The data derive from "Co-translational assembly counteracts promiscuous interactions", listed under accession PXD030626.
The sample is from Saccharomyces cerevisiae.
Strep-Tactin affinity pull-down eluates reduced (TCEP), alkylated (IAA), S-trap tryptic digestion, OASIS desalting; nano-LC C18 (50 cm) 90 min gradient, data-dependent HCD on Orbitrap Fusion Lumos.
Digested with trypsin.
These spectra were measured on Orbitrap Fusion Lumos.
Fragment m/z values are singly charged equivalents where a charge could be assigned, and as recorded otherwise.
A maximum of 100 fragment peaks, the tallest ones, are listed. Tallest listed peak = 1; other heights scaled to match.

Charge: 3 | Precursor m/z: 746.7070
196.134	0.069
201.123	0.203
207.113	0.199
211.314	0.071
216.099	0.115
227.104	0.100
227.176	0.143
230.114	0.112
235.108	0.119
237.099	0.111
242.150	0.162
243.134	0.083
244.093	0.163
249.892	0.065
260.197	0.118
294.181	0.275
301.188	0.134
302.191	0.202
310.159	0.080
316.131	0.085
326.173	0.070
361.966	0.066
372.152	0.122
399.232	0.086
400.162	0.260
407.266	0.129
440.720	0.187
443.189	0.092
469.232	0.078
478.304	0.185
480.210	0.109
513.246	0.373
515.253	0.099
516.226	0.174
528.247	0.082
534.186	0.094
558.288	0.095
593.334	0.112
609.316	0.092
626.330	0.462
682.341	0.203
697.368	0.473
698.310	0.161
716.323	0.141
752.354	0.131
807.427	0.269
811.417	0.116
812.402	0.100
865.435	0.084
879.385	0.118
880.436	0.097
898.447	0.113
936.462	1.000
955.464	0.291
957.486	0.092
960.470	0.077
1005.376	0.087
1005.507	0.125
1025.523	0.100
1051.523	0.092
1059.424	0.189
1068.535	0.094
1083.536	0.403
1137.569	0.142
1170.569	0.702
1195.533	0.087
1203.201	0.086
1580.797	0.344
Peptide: [+27.9949]-AHYLLANSGLSFEDVDAFIK 0.85
Modified residues: formylation on the N-terminus; Theoretical neutral mass: 2237.1004 Da; Intensity explained: 55%; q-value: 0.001; Neutral mass: 2237.099 Da; Order taken from the database: A1-H2, D14-V15, I19-K20
Ion assignments: 201.123 is internal LS | 207.113 is internal SF-CO | 227.176 is internal LL | 235.108 is internal SF | 237.099 is b2 | 260.197 is y2 | 400.162 is b3 | 407.266 is y3 | 440.720 is b8-H2O++ | 469.232 is b9-H2O++ | 478.304 is y4 | 513.246 is b4 | 593.334 is y5 | 626.330 is b5 | 697.368 is b6 | 807.427 is y7 | 811.417 is b7 | 880.436 is b8-H2O | 898.447 is b8 | 936.462 is y8 | 955.464 is b9 | 1051.523 is b10-NH3 | 1083.536 is y9 | 1137.569 is b11-H2O | 1170.569 is y10